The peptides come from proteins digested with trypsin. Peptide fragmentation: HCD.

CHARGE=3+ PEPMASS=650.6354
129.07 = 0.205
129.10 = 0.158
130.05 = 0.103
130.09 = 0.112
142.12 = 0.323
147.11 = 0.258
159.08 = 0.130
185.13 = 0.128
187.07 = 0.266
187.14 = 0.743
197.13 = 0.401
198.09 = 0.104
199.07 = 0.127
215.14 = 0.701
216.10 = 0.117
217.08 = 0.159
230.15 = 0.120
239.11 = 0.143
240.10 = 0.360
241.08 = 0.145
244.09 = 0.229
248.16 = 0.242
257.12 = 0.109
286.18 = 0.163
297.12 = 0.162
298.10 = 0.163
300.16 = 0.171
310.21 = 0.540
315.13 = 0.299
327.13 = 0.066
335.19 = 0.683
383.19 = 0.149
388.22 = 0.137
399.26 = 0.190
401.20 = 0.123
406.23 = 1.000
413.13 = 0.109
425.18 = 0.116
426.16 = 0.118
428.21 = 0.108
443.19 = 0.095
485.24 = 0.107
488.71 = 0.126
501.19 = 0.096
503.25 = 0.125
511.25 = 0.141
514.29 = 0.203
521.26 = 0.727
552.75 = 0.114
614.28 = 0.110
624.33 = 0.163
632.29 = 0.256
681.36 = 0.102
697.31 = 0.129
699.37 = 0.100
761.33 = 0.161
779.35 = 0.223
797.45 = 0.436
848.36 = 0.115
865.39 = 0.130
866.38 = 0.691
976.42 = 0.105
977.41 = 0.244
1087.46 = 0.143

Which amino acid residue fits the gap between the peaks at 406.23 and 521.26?
A gap of 115.03 fits asparagine (N) with deamidation, residue mass 115.03.

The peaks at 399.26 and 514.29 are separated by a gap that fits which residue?
A difference of 115.03 is observed; it matches aspartate (D), residue mass 115.03.

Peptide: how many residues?
It contains 18 residues.

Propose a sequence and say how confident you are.
1. ITIADQGEQQSEEN(deam)ASTK (very high, 99%)

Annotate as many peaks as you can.
* 147.11 = y1
* 248.16 = y2
* 335.19 = y3
* 406.23 = y4
* 521.26 = y5
* 779.35 = y7
* 866.38 = y8
* 215.14 = b2
* 399.26 = b4
* 514.29 = b5
* 699.37 = b7
* 129.10 = y1-H2O
* 130.09 = y1-NH3
* 230.15 = y2-H2O
* 388.22 = y4-H2O
* 503.25 = y5-H2O
* 632.29 = y6-H2O
* 761.33 = y7-H2O
* 848.36 = y8-H2O
* 425.18 = y8-NH3++
* 976.42 = y9-H2O
* 977.41 = y9-NH3
* 488.71 = y9-H2O++
* 552.75 = y10-H2O++
* 197.13 = b2-H2O
* 310.21 = b3-H2O
* 624.33 = b6-H2O
* 681.36 = b7-H2O
* 187.14 = a2
* 159.08 = internal-AS
* 185.13 = internal-IA
* 187.07 = internal-AD
* 198.09 = internal-QS-H2O
* 199.07 = internal-SE-H2O
* 216.10 = internal-QS
* 217.08 = internal-SE
* 244.09 = internal-DQ
* 257.12 = internal-QQ
* 286.18 = internal-TIA
* 300.16 = internal-IAD
* 315.13 = internal-ADQ
* 401.20 = internal-TIAD
* 428.21 = internal-IADQ
* 443.19 = internal-QGEQ

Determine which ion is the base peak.
That's y4 at m/z 406.23, in other words the last 4 residues (ASTK), charge 1+.

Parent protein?
DNA-directed RNA polymerase II subunit GRINL1A (POLR2M, P0CAP2), residues 199 to 216.

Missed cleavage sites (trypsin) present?
Zero missed sites.